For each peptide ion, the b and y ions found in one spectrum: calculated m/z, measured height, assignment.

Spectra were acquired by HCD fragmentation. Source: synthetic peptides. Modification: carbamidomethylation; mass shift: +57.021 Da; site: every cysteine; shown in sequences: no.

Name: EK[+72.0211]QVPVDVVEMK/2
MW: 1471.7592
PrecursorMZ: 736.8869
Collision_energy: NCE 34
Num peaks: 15
147.113 77 y1
278.153 87 y2
330.166 248 b2
407.196 93 y3
458.225 218 b3
458.744 38 y8(2+)
506.264 142 y4
557.293 30 b4
605.333 102 y5
720.360 103 y6
819.428 44 y7
868.441 8 b7
916.481 999 y8
1015.549 174 y9
1143.608 75 y10

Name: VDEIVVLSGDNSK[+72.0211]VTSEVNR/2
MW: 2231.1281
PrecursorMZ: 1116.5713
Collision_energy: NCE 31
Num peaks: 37
175.119 139 y1
215.103 144 b2
289.162 257 y2
344.145 665 b3
388.230 163 y3
457.229 997 b4
517.273 139 y4
556.298 999 b5
603.310 4 y10(2+)
604.305 314 y5
655.366 504 b6
705.353 643 y6
732.850 11 y13(2+)
768.450 128 b7
789.392 68 y14(2+)
804.421 258 y7
814.923 2 b15(2+)
838.926 20 y15(2+)
855.482 21 b8
945.002 2 y17(2+)
972.494 23 b18(2+)
1004.537 105 y8
1027.531 2 b10
1029.516 1 b19(2+)
1091.569 182 y9
1141.573 13 b11
1205.612 233 y10
1228.606 28 b12
1320.639 173 y11
1377.661 607 y12
1464.693 980 y13
1527.790 8 b14
1577.777 545 y14
1676.845 281 y15
1775.913 98 y16
1844.912 3 b17
1888.997 5 y17

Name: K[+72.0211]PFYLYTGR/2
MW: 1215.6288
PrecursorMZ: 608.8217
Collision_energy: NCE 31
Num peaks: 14
175.119 182 y1
232.140 47 y2
298.176 999 b2
333.188 47 y3
361.200 9 b5(2+)
445.245 73 b3
460.237 5 y7(2+)
496.251 116 y4
608.308 10 b4
609.336 90 y5
772.399 41 y6
919.467 23 y7
985.503 152 b7
1016.520 3 y8

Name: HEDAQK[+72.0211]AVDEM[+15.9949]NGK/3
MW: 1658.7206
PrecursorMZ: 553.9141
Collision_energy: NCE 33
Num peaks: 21
147.113 25 y1
204.134 46 y2
267.109 148 b2
318.177 109 y3
382.136 100 b3
391.177 533 b6(2+)
404.679 23 y7(2+)
426.696 43 b7(2+)
453.173 181 b4
465.213 84 y4
540.255 14 y9(2+)
581.231 471 b5
594.255 160 y5
598.265 999 b10(2+)
709.282 521 y6
781.348 281 b6
808.351 384 y7
852.385 219 b7
879.388 231 y8
951.453 15 b8
1079.504 23 y9

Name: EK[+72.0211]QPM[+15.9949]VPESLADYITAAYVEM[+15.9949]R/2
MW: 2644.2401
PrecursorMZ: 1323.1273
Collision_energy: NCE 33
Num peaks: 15
175.119 891 y1
322.154 270 y2
330.166 999 b2
451.197 348 y3
458.225 722 b3
550.265 354 y4
713.329 383 y5
784.366 291 y6
801.381 526 b6
855.403 235 y7
956.451 547 y8
1069.535 376 y9
1232.598 284 y10
1418.662 245 y12
1844.874 277 y16

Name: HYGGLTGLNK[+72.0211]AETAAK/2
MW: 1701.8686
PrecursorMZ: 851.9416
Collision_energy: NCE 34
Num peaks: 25
147.113 229 y1
218.150 215 y2
289.187 95 y3
301.130 999 b2
358.151 78 b3
390.235 183 y4
415.172 113 b4
457.230 91 b9(2+)
519.277 128 y5
528.257 120 b5
557.288 301 b10(2+)
590.314 233 y6
629.304 82 b6
686.326 74 b7
790.430 113 y7
799.410 175 b8
904.473 157 y8
913.453 157 b9
1074.579 169 y10
1113.569 128 b10
1175.627 178 y11
1184.606 115 b11
1313.648 88 b12
1402.754 404 y14
1485.733 94 b14

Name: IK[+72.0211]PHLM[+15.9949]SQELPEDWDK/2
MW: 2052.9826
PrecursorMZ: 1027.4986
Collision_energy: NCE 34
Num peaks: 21
147.113 217 y1
262.140 299 y2
314.207 232 b2
448.219 418 y3
548.319 103 b4
563.246 232 y4
576.790 45 b9(2+)
661.403 90 b5
692.289 37 y5
789.341 999 y6
822.372 154 y13(2+)
870.898 312 y14(2+)
902.425 165 y7
1023.529 48 b8
1031.468 73 y8
1152.572 170 b9
1246.559 180 y10
1265.656 126 b10
1393.594 72 y11
1506.678 89 y12
1740.790 86 y14

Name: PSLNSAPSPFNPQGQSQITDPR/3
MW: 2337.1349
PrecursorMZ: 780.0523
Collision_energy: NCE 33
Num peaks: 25
175.119 80 y1
185.092 34 b2
272.172 999 y2
298.176 63 b3
387.199 19 y3
412.219 69 b4
488.246 22 y4
499.251 25 b5
565.283 18 y10(2+)
570.288 65 b6
601.330 30 y5
613.810 46 y11(2+)
667.341 8 b7
729.389 24 y6
754.373 50 b8
816.421 70 y7
944.480 28 y8
998.494 31 b10
1001.501 145 y9
1077.532 65 y20(2+)
1112.537 61 b11
1129.560 62 y10
1209.590 18 b12
1226.612 130 y11
1340.655 17 y12

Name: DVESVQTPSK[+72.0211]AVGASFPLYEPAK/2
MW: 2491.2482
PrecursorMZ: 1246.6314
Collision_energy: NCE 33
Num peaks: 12
215.103 703 b2
315.203 778 y3
344.145 391 b3
431.177 431 b4
817.445 999 y7
964.514 387 y8
1051.546 353 y9
1179.604 762 y11
1278.673 292 y12
1349.710 441 y13
1733.911 974 y16
1834.958 158 y17

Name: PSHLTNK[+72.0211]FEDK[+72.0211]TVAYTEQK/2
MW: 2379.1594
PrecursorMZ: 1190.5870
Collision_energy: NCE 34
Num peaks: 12
147.113 284 y1
275.171 654 y2
322.151 852 b3
435.235 641 b4
505.262 999 y4
650.326 280 b6
668.325 550 y5
739.362 742 y6
838.430 292 y7
850.442 491 b7
1139.594 231 y9
1241.580 272 b10

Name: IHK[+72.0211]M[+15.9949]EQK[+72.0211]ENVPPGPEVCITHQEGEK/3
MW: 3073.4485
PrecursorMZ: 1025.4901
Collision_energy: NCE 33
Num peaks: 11
147.113 999 y1
251.150 562 b2
451.266 565 b3
727.337 418 y6
727.344 418 b5
855.403 575 b6
1055.519 666 b7
1184.562 452 b8
1298.604 636 b9
1397.673 984 b10
1426.663 576 y12

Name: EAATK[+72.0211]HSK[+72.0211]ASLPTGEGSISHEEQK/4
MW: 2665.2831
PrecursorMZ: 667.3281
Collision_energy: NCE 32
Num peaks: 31
147.113 999 y1
201.087 171 b2
267.132 20 y4(2+)
272.124 32 b3
275.171 115 y2
404.214 113 y3
466.888 245 y13(3+)
479.235 19 y8(2+)
504.583 64 y14(3+)
507.746 15 y9(2+)
573.288 393 b5
600.778 99 y11(2+)
634.828 48 b11(2+)
651.302 297 y12(2+)
670.315 62 y5
698.675 64 y19(3+)
699.828 812 y13(2+)
757.348 96 y6
765.380 49 y20(3+)
855.421 101 b16(2+)
870.432 101 y7
955.479 13 b18(2+)
957.464 85 y8
1014.485 29 y9
1047.509 8 y19(2+)
1067.524 16 b20(2+)
1068.532 24 b9
1143.528 46 y10
1200.549 38 y11
1268.648 27 b11
1301.597 72 y12

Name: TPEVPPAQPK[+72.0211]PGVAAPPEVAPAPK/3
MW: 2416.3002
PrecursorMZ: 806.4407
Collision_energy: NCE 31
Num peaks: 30
147.113 382 y1
199.108 78 b2
242.150 187 y5(2+)
244.166 624 y2
315.203 22 y3
328.150 533 b3
412.255 413 y4
427.219 205 b4
453.258 819 y9(2+)
483.293 128 y5
524.271 30 b5
559.298 173 b10(2+)
582.361 72 y6
650.867 306 y14(2+)
692.361 292 b7
711.404 43 y7
721.388 148 b14(2+)
799.451 57 y16(2+)
805.433 29 b16(2+)
808.456 144 y8
820.420 508 b8
905.509 999 y9
917.473 19 b9
918.481 10 b18(2+)
976.546 217 y10
996.052 49 y20(2+)
1047.583 210 y11
1117.589 343 b10
1300.726 387 y14
1370.731 30 b13

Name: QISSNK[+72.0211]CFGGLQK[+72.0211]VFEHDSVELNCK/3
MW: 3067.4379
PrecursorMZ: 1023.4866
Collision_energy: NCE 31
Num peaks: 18
147.113 315 y1
242.150 999 b2
307.143 45 y2
329.182 643 b3
445.705 209 b7(2+)
530.257 298 b5
534.270 65 y4
551.253 31 y9(2+)
615.775 160 y10(2+)
730.373 162 b6
796.891 166 b13(2+)
959.472 44 y15(2+)
987.983 72 y16(2+)
1016.494 495 y17(2+)
1094.494 53 b9
1327.123 257 y21(2+)
1414.155 72 y23(2+)
1804.853 35 y14